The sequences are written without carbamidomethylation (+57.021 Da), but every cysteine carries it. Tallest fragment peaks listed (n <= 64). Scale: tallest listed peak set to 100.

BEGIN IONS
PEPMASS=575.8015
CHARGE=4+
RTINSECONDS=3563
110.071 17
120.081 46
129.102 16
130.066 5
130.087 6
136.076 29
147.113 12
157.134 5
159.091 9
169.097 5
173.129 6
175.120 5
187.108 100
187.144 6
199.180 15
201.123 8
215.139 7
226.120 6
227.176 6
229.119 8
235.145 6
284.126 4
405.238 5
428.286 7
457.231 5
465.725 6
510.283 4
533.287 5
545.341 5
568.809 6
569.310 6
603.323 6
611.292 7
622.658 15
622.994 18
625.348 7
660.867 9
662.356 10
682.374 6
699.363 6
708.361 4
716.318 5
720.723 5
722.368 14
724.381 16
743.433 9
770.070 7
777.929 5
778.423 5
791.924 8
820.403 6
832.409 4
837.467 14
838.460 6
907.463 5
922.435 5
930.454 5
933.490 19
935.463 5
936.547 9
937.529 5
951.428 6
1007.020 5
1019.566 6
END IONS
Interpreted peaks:
* 110.071 = immonium H
* 120.081 = immonium F
* 169.097 = y2-H2O
* 173.129 = int LS-CO
* 187.108 = y2
* 187.144 = int TL-CO
* 199.180 = a2
* 201.123 = int LS
* 215.139 = int TL
* 227.176 = b2
* 284.126 = int PAD
* 510.283 = b9-H2O++
* 611.292 = b5
* 622.658 = b17+++
* 622.994 = b17+++ iso1
* 724.381 = b6
* 791.924 = b14++
* 837.467 = b7
* 933.490 = b17++
* 936.547 = b8
* 1007.020 = b18++
* 1019.566 = b9-H2O
Proposed peptides:
1. LLSHCLLVTLASHHPADFTPA	90%
Elemental formula: C104H162N28O29S
Precursor mass error: -0.6 ppm
Matched intensity: 54%
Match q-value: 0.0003
Measured neutral mass: 2299.177 Da

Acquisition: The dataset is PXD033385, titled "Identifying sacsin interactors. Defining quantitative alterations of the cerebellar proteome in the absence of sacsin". The study's record names Homo sapiens and Mus musculus. The sample: strain: C57BL/6; material: cerebellum; genotype: Sacs knockout; extract: whole tissue lysate (8 M urea); method: Orbitrap Exploris 480. Digestion enzyme: trypsin. The fragments were produced by HCD.